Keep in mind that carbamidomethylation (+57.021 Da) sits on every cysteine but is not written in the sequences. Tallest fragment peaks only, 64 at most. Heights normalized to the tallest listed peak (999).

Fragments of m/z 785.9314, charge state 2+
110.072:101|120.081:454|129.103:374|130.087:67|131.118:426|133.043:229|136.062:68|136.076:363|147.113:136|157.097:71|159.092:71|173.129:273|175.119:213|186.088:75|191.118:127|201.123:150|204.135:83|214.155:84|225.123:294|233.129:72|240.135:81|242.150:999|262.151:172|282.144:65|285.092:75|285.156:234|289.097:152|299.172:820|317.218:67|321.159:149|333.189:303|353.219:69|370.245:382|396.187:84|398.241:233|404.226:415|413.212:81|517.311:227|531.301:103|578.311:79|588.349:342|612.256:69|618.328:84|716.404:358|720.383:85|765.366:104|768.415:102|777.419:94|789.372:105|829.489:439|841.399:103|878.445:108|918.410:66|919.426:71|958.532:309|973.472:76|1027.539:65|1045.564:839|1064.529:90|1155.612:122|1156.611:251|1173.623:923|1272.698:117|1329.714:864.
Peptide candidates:
#1 LQGVQSELQALAASR - almost certain, 99%
Modified residues: none
Precursor error: +0.5 ppm
Explained intensity: 67%
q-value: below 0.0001
Protein: Prefoldin subunit 6 (Esi_0160_0054, D7FLS7)
Residues: 17-31
Neutral mass: 1569.848 Da
Peaks accounted for:
110.072:101 = unknown|120.081:454 = unknown|129.103:374 = internal GV-CO|130.087:67 = unknown|131.118:426 = unknown|133.043:229 = unknown|136.062:68 = unknown|136.076:363 = unknown|147.113:136 = unknown|157.097:71 = internal GV|159.092:71 = unknown|173.129:273 = unknown|175.119:213 = y(1)|186.088:75 = internal QG|191.118:127 = unknown|201.123:150 = unknown|204.135:83 = unknown|214.155:84 = a(2)|225.123:294 = b(2)-NH3|233.129:72 = unknown|240.135:81 = unknown|242.150:999 = b(2)|262.151:172 = y(2)|282.144:65 = b(3)-NH3|285.092:75 = unknown|285.156:234 = internal QGV|289.097:152 = unknown|299.172:820 = b(3)|317.218:67 = unknown|321.159:149 = unknown|333.189:303 = y(3)|353.219:69 = unknown|370.245:382 = a(4)|396.187:84 = unknown|398.241:233 = b(4)|404.226:415 = y(4)|413.212:81 = internal QGVQ|517.311:227 = y(5)|531.301:103 = unknown|578.311:79 = y(11)-H2O++|588.349:342 = y(6)|612.256:69 = unknown|618.328:84 = unknown|716.404:358 = y(7)|720.383:85 = y(14)-H2O++|765.366:104 = unknown|768.415:102 = unknown|777.419:94 = precursor-NH3++|789.372:105 = unknown|829.489:439 = y(8)|841.399:103 = unknown|878.445:108 = unknown|918.410:66 = unknown|919.426:71 = unknown|958.532:309 = y(9)|973.472:76 = unknown|1027.539:65 = unknown|1045.564:839 = y(10)|1064.529:90 = unknown|1155.612:122 = y(11)-H2O|1156.611:251 = unknown|1173.623:923 = y(11)|1272.698:117 = y(12)|1329.714:864 = y(13).

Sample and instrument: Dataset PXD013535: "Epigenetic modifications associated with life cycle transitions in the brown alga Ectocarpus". This sample is of Ectocarpus siliculosus origin. Experimental condition: strain: Ec32; material: histones from isolated nuclei; extract: acid-extracted histones, SDS-PAGE gel band, protease digest. Digestion enzyme: trypsin. Acquisition: HCD on Q Exactive HF-X.